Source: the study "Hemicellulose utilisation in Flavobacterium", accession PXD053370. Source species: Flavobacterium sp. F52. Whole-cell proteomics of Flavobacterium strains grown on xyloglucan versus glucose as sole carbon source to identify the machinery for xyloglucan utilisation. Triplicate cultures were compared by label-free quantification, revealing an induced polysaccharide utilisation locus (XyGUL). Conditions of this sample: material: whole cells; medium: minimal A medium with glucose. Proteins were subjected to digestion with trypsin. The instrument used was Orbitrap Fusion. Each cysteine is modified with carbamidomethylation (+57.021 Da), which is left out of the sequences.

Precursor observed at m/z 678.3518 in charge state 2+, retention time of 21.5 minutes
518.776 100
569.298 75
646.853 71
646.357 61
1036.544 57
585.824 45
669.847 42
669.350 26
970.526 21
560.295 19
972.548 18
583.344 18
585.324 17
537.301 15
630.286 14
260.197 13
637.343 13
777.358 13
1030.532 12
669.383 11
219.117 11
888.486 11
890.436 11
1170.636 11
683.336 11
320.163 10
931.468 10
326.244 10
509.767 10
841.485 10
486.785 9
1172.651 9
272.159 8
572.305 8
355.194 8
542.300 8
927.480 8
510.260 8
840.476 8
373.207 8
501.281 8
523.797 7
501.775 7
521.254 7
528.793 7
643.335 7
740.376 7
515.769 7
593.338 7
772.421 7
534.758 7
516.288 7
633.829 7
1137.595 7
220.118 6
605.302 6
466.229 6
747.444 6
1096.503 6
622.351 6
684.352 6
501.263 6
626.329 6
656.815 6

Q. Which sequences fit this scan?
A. AFTPQKM(ox)EFIK (98%)

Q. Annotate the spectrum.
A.
| m/z | ion |
|---|---|
| 518.776 | y8++ |
| 569.298 | y9++ |
| 646.853 | prec-CH4SO++ isotope |
| 646.357 | prec-CH4SO++ |
| 1036.544 | y8 |
| 669.847 | prec-NH3++ |
| 669.350 | prec-H2O++ |
| 560.295 | y9-H2O++ |
| 972.548 | y8-CH4SO |
| 537.301 | y9-CH4SO++ |
| 630.286 | internal-PQKM(ox)E |
| 260.197 | y2 |
| 777.358 | internal-PQKM(ox)EF |
| 683.336 | y5 |
| 320.163 | b3 |
| 509.767 | y8-H2O++ |
| 510.260 | y8-NH3++ |
| 633.829 | y10-H2O++ |
| 1137.595 | y9 |
| 605.302 | b10++ |
| 466.229 | b8-H2O++ |
| 1096.503 | b9 |

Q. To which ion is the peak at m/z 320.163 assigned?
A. The identity of the m/z 320.163 peak is b3: the first 3 residues (AFT), charge 1+.

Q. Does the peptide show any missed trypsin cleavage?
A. The missed-cleavage count is 1, with no cut after K6.